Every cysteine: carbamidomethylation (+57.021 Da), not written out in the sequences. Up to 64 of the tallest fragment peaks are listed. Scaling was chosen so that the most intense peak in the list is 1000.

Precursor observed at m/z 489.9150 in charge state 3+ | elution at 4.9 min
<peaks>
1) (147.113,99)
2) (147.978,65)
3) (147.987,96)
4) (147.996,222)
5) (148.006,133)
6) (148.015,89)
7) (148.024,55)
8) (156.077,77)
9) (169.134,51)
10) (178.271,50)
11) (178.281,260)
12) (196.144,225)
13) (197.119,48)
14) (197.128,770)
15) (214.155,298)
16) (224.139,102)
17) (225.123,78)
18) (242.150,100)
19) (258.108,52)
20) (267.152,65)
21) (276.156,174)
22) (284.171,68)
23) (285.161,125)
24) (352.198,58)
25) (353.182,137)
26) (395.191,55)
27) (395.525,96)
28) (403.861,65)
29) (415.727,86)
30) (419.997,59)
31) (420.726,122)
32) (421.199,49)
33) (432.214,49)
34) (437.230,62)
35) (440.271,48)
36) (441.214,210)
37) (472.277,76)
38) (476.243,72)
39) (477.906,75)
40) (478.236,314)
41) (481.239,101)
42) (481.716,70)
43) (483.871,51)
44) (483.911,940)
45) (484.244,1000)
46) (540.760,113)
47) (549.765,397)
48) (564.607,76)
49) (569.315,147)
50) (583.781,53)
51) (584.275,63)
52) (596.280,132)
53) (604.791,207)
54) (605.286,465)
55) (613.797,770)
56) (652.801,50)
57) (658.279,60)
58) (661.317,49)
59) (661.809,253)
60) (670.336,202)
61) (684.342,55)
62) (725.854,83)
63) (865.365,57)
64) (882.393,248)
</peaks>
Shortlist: {"QIQEERDERHK": "very high"}
Modifications: none; Formula: C59H98N22O22; Calculated mass: 1466.7226 Da; Mass error: +0.4 ppm; Backbone bonds with an ion: 9 of 10; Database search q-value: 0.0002; Precursor neutral mass: 1466.723 Da; Stretches of unproven order: none
Identified fragments:
precursor-NH3^3	484.244
precursor-H2O^3	483.911
y9^2	613.797
y9-NH3^2	605.286
y8^2	549.765
a2	214.155
b7-NH3	882.393
b7-H2O^2	441.214
y9-H2O^2	604.791
y10^2	670.336
y4-H2O^2	276.156
y4	569.315
b3-NH3	353.182
y4^2	285.161
y6^2	420.726
y8-H2O^2	540.760
b2-H2O	224.139
b4-H2O	481.239
b2	242.150
y1	147.113
b2-NH3	225.123
y7-H2O^2	476.243
y2	284.171
b9-NH3^2	584.275
b3-H2O	352.198
y5	684.342
b9-H2O^2	583.781
internal QE	258.108
b10-NH3^2	652.801
b10^2	661.317
y3	440.271

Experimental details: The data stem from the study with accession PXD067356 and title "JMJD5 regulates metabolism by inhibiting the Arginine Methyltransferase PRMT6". Species in the dataset: Homo sapiens and Mus musculus. The sample: genotype: JMJD5 wild type. The enzyme used for digestion was trypsin. Peptides were fragmented with HCD and the spectra were recorded on Orbitrap Fusion Lumos.